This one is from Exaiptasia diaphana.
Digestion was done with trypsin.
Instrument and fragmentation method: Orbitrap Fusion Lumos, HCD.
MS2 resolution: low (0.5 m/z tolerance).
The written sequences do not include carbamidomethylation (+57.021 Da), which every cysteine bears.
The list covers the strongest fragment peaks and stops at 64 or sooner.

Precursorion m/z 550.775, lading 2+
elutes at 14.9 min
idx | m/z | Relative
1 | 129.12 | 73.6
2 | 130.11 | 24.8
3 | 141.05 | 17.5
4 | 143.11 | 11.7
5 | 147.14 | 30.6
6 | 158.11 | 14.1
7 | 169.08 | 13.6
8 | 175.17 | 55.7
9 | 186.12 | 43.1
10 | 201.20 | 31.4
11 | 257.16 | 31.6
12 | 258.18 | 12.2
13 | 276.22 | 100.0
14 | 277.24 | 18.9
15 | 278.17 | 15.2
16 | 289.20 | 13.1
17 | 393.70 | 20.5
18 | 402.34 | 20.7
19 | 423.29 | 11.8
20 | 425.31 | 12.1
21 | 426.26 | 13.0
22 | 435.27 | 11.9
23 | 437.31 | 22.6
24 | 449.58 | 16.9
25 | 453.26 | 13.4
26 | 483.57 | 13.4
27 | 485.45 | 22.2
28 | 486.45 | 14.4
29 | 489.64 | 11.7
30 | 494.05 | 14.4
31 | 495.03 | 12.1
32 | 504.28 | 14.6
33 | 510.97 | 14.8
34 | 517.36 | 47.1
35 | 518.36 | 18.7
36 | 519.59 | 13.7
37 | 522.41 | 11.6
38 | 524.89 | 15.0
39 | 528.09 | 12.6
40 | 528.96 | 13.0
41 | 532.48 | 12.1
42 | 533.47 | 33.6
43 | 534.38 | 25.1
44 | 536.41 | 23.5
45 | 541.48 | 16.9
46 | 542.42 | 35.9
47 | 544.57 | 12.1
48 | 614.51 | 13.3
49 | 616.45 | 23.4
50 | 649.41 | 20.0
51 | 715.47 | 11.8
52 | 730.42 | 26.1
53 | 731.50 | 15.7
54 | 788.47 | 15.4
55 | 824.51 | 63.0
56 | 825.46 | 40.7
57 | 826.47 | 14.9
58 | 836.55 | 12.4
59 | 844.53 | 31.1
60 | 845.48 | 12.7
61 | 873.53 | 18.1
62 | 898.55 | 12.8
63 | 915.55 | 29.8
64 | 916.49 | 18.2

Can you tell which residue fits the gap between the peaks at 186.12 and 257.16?
A residue mass of 71.04, that of alanine (A), matches the observed gap of 71.04.

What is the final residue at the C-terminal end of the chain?
That is arginine (R).

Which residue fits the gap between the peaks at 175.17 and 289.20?
Taking the difference yields 114.03, in agreement with asparagine (N), residue mass 114.04.

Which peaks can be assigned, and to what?
mz,ion
175.17,y1+ +R
289.20,y2+ +N
402.34,y3+ +L
517.36,y4+ +D
616.45,y5+ +V
730.42,y6+ +N
844.53,y7+ +N
915.55,y8+ +A
186.12,b2+ +AN
257.16,b3+ +A
169.08,b2-NH3+
158.11,a2+ or y1-NH3+
898.55,y8-NH3+ or a9+
518.36,y4+ isotope
731.50,y6+ isotope
845.48,y7+ isotope
916.49,y8+ isotope

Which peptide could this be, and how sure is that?
ANANNVDLNR, secure

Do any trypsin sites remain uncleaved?
No site was missed.

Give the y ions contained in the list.
y1, y2, y3, y4, y5, y6, y7 and y8.